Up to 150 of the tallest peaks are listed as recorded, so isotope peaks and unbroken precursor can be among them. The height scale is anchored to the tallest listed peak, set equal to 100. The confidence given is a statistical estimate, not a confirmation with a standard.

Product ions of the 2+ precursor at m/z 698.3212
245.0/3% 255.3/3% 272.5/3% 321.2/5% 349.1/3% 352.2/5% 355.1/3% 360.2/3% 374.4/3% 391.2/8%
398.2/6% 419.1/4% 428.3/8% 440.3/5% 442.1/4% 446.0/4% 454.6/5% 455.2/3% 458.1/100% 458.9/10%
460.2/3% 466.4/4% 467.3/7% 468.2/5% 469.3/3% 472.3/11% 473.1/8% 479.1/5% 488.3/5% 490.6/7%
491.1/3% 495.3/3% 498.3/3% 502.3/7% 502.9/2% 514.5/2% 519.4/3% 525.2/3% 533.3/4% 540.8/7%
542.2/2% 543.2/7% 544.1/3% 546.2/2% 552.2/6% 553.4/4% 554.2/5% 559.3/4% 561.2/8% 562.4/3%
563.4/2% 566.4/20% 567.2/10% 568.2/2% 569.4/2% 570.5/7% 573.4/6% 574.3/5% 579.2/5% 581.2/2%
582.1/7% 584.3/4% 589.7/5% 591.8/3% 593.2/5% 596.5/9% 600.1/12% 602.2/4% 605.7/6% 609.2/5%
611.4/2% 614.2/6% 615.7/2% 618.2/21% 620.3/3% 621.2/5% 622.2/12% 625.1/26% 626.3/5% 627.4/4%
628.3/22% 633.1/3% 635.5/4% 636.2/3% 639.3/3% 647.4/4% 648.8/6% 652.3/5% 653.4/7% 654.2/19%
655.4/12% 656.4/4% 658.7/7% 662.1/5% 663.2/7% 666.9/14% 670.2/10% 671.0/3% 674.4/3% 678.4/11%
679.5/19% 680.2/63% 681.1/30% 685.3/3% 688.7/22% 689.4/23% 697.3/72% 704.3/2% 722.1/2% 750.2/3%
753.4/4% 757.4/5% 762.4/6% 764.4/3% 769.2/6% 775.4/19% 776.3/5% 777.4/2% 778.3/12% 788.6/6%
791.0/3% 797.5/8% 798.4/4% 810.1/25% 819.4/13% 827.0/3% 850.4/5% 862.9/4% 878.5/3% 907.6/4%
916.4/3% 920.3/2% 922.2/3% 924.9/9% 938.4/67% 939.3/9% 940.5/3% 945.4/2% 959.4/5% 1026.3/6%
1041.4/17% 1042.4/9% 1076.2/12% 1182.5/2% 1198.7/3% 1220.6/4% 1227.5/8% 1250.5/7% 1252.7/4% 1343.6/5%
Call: APWCYTTDPSVR - very strong, 99%
Modifications: none
Molecular formula: C62H90N16O19S
Error: -0.7 ppm
Explained intensity: 22%
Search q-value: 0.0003
Species: Homo sapiens
Labelled peaks:
355.1 b_3
458.1 b_4 or y_4
573.4 y_5
593.2 a_5
621.2 b_5
689.4 prec-H2O++
704.3 b_6-H2O
775.4 y_7
776.3 y_7 isotope
938.4 y_8
939.3 y_8 isotope
1041.4 y_9
1042.4 y_9 isotope
1227.5 y_10

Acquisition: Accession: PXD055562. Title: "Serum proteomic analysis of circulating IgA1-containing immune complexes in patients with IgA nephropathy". Origin (species): Homo sapiens. Proteolytic enzyme: trypsin. Instrument: LTQ Orbitrap Velos. The fragment scans are low resolution (about ±0.5 m/z).